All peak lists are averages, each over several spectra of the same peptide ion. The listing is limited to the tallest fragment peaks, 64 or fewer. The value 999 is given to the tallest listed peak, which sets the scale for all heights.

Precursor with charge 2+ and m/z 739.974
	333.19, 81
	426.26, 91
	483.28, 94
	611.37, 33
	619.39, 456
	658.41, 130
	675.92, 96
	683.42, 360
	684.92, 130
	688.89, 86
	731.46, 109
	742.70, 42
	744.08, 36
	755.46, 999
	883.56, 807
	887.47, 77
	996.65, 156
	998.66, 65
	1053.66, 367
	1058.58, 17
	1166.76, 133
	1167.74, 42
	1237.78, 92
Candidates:
1. LQALGIKPVILTGR [firm, 99%]
Mods: none
Chemical formula: C68H123N19O17
Calculated monoisotopic mass: 1477.9344 Da
Share of listed intensity explained: 86%
Cleavages seen: 9 of 13
Ion assignments:
y3: 333.19
y6: 658.41
y7: 755.46
y8: 883.56
y9: 996.65
y10: 1053.66
y11: 1166.76
y12: 1237.78
y12 2+: 619.39
y13 2+: 683.42
b4: 426.26
b5: 483.28
precursor-NH3 2+: 731.46

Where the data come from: Organism of origin: Zea mays. Ion dissociation was performed by CID.